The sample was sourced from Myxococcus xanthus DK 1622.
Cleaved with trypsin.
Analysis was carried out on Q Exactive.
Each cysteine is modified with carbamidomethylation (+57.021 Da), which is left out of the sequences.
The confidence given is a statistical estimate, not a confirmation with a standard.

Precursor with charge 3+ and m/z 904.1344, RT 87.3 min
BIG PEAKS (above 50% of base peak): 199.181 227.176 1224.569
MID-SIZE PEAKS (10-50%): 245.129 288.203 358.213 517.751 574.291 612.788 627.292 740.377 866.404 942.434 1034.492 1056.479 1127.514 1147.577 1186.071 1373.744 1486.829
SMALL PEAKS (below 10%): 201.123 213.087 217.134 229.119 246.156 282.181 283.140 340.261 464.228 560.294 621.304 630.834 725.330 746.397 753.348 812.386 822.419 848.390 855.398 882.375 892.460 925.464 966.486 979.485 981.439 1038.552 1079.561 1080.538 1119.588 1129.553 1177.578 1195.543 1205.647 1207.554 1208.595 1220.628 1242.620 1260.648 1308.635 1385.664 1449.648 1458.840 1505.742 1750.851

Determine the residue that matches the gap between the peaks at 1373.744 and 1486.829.
They sit 113.085 apart, and that matches leucine or isoleucine (L/I) (residue mass 113.084).

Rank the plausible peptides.
ILLPDLTGHGTSPALPANSDLYSMAR [99%]

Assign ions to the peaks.
199.18 a2; 201.12 int(DL-CO); 213.09 int(PD); 227.18 b2; 229.12 int(DL); 246.16 y2; 282.18 int(PAL); 283.14 int(PAN); 340.26 b3; 464.23 y4; 612.79 y11^2; 621.30 int(PDLTGH); 627.29 y5; 740.38 y6; 855.40 y7; 942.43 y8; 1056.48 y9; 1127.51 y10; 1186.07 y23^2; 1205.65 b12; 1224.57 y11; 1242.62 y24^2; 1373.74 b14; 1458.84 a15; 1486.83 b15; 1505.74 y14; 1750.85 y17

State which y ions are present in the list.
y2, y4, y5, y6, y7, y8, y9, y10, y11, y14, y17, y23 and y24.

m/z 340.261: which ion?
For m/z 340.261, the assignment is b3: the first 3 residues (ILL), charge 1+.

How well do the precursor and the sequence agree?
Theory gives m/z 904.1338; the error is then +0.7 ppm.